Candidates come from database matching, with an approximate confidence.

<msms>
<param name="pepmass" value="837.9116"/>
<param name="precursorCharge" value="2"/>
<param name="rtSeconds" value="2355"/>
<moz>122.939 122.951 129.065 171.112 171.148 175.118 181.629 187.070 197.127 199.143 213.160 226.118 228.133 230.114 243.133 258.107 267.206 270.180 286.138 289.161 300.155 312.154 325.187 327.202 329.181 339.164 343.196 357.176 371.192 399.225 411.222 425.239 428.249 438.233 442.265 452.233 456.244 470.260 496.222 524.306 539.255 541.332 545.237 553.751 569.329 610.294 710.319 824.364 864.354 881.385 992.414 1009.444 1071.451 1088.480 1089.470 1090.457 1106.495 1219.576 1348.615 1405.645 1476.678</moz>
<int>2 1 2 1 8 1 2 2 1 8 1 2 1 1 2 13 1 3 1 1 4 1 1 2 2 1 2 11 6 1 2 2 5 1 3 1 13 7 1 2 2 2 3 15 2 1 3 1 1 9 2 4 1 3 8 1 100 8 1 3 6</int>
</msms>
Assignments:
129.065  int. AG
171.112  int. VA
171.148  a2+
175.118  y1+
187.070  int. GE
199.143  b2+
226.118  int. PQ
228.133  int. VAG
243.133  int. EI
258.107  int. AGE
270.180  b3+
289.161  y2+
300.155  int. GEI
327.202  b4+
357.176  int. VAGE
371.192  int. AGEI
428.249  a5+
438.233  b5-H2O+
456.244  b5+
496.222  y9-H2O++
539.255  y4+
541.332  a6+
545.237  y10-NH3++
553.751  y10++
569.329  b6+
610.294  y11++
710.319  y6+
824.364  y7+
864.354  y8-NH3+
881.385  y8+
992.414  y9-NH3+
1009.444  y9+
1088.480  y10-H2O+
1089.470  y10-NH3+
1106.495  y10+
1219.576  y11+
1348.615  y12+
1405.645  y13+
1476.678  y14+
Rank 1: VVAGEIPQGNGNSYNR - secure, 99%
Modifications: none
Elemental formula: C70H111N23O25
Mass error: -2.1 ppm
Bond coverage: 12 of 15
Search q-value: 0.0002
Order not shown by the fragments: G11-N12, S13-Y14

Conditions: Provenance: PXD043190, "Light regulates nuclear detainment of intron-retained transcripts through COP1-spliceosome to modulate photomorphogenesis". The sample derives from Arabidopsis thaliana. Sample conditions: genotype: DCS3 overexpression (HA tag); treatment: immunoprecipitation bait DCS3 (HA tag). The peptides come from proteins digested with trypsin. Mass spectrometer: Orbitrap Fusion. Fragmentation method: HCD.